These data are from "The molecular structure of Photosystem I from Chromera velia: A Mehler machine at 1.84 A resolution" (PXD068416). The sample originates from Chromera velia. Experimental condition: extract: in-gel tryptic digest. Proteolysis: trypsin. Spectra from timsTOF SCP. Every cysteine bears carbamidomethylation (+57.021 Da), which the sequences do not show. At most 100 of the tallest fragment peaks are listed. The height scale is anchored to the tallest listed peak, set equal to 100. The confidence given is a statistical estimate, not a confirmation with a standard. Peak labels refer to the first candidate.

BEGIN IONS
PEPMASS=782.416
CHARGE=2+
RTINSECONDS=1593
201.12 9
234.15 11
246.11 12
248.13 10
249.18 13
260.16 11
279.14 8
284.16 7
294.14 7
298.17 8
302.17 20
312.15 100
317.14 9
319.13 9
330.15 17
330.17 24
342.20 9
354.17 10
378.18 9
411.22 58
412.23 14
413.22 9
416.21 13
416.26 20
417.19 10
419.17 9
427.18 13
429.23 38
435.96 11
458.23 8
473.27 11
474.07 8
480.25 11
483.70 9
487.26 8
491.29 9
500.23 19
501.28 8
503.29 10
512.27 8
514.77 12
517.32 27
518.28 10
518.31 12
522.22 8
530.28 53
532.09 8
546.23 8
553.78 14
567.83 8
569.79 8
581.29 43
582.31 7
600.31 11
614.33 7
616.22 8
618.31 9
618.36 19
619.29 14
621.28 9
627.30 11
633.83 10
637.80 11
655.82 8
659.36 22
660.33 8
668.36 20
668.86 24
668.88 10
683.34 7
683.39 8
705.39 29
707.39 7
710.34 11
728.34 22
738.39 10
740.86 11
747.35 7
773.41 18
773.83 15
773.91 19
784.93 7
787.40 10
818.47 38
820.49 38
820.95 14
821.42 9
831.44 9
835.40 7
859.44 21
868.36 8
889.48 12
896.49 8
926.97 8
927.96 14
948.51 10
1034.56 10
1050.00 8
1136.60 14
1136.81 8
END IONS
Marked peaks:
312.15  b3-H2O
411.22  b4-H2O
530.28  b5
818.47  y7
705.39  y6
330.17  b3
728.34  b7-H2O
659.36  y12-H2O 2+
859.44  b8
416.26  y3
668.36  y12 2+
302.17  a3
618.36  y5
773.91  parent-H2O 2+ 13C
773.41  parent-H2O 2+
831.44  a8
201.12  a2
512.27  b5-H2O
Top hit: DITVTSELSTTQRL (99%)
Chemical formula: C65H114N18O26
Calculated mass: 1562.8152 Da
Explained intensity: 35%
Cleavages seen: 7 of 13
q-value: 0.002
Cleavage: one end was not made by the enzyme